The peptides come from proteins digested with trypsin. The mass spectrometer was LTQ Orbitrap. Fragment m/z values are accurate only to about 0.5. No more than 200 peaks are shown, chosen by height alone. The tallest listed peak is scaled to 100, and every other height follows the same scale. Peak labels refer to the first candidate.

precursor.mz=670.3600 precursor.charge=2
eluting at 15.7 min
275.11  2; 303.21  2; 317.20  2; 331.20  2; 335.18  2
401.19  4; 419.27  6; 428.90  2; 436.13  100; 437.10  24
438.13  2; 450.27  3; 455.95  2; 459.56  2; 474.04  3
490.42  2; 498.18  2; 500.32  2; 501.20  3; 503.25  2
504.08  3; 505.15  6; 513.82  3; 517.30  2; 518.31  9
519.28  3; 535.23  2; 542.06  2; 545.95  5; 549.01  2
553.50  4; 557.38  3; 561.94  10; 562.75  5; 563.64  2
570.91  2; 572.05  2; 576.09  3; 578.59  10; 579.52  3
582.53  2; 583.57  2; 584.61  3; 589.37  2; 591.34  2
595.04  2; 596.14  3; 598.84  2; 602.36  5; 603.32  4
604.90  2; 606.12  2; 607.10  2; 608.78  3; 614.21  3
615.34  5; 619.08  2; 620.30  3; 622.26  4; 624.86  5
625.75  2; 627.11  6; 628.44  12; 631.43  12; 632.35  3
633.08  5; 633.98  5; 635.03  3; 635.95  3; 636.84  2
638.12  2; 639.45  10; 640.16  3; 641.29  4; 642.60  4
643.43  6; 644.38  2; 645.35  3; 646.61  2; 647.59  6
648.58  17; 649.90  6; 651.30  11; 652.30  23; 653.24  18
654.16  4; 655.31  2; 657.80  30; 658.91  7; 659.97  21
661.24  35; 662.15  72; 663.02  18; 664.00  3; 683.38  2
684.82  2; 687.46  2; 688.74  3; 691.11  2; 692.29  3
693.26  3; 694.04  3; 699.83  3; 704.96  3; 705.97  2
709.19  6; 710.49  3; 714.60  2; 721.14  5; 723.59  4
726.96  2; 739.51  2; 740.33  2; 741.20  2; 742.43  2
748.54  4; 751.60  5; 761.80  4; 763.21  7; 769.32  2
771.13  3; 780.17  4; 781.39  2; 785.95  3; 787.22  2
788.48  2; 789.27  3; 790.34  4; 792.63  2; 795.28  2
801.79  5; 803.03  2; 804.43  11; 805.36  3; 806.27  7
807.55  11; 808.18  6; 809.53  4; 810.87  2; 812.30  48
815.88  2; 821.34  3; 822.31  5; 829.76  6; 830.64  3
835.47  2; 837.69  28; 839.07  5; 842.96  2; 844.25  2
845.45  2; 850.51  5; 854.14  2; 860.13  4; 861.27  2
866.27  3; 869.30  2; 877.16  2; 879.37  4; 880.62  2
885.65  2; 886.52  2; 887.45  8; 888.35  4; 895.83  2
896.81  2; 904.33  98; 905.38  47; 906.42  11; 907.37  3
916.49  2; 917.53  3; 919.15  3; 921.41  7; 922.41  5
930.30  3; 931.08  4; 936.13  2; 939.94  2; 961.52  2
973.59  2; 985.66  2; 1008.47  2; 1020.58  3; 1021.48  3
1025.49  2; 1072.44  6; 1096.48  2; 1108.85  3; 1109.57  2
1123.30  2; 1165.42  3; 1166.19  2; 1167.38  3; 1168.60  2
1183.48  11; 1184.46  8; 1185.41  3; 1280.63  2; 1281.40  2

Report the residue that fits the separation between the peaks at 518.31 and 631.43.
With a residue mass of 113.08, leucine or isoleucine (L/I) matches the gap of 113.12.

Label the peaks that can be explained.
436.13: y4 | 652.30: y6 | 921.41: y9 | 1020.58: y10 | 1183.48: y11 | 518.31: b4 | 631.43: b5 | 904.33: b8 | 804.43: y8-18 | 401.19: b3-18 | 500.32: b4-18 | 501.20: b4-17 | 887.45: b8-17 | 661.24: p-18^2 | 662.15: p-17^2 | 437.10: y4+i | 519.28: b4+i | 632.35: b5+i | 888.35: b8-17+i | 905.38: b8+i | 922.41: y9+i | 1021.48: y10+i | 1184.46: y11+i

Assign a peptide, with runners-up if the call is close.
RYVVLGTDGFGR
Confidence: firm, 99%

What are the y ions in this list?
y4, y6, y9, y10 and y11.

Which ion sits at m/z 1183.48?
m/z 1183.48 represents y11, namely the last 11 residues (YVVLGTDGFGR), charge 1+.